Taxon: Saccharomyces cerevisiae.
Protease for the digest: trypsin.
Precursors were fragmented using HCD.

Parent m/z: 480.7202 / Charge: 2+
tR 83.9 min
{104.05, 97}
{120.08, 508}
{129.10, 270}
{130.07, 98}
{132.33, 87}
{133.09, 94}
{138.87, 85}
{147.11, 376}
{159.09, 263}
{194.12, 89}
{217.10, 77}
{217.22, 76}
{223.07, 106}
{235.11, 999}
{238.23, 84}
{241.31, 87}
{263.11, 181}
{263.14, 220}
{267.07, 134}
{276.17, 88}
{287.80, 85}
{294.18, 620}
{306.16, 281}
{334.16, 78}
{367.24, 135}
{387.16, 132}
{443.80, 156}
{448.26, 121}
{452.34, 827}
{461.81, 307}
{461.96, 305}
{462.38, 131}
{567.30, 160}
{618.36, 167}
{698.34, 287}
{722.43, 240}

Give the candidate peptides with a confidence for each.
DFMSWFK
Confidence: highly likely

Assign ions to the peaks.
104.05 [M immonium] | 120.08 [F immonium] | 129.10 [y1-H2O] | 147.11 [y1] | 159.09 [W immonium] | 235.11 [a2] | 263.11 [b2] | 276.17 [y2-H2O] | 294.18 [y2] | 306.16 [WF-CO internal] | 334.16 [WF internal] | 567.30 [y4] | 698.34 [y5]

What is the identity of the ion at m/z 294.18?
That peak, m/z 294.18, is y2: the last 2 residues (FK), charge 1+.

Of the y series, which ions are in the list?
y1, y2, y4 and y5.

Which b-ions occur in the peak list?
b2.

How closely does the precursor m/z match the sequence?
theoretical_mz=480.7178; error=+4.9 ppm.